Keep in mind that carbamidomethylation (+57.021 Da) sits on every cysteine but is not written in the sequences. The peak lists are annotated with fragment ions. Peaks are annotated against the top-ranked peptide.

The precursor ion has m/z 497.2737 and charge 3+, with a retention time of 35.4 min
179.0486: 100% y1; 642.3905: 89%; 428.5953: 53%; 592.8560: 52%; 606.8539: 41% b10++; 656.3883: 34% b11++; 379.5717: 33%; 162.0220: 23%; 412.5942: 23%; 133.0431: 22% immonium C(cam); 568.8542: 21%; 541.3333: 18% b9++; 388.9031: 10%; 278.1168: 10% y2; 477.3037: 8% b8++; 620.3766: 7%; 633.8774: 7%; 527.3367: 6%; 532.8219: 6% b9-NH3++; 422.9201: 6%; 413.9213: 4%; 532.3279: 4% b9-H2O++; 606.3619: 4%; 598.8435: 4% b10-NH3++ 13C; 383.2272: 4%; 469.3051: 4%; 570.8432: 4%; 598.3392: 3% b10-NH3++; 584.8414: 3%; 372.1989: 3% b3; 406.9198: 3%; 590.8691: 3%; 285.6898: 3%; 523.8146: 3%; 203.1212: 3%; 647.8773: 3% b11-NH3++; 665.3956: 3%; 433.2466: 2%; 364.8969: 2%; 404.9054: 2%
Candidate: TNRLLARKQMVC (highly likely, 90%)
Matched intensity: 41% | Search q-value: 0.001 | Protein match: 40S ribosomal protein S24 (LOC113494829, A0A7E5VLP1) | Position in protein: 15-26 | Organism: Trichoplusia ni | Measured neutral mass: 1488.799 Da

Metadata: Sample organism: Trichoplusia ni. Recorded for this sample: strain: High Five cells; material: purified recombinant human UBR4/KCMF1/CALM1 complex with copurified insect proteins; extract: HisTrap affinity and size-exclusion purification. Protein cleavage by Asp-N. Which instrument and fragmentation? Orbitrap Exploris 480 and HCD.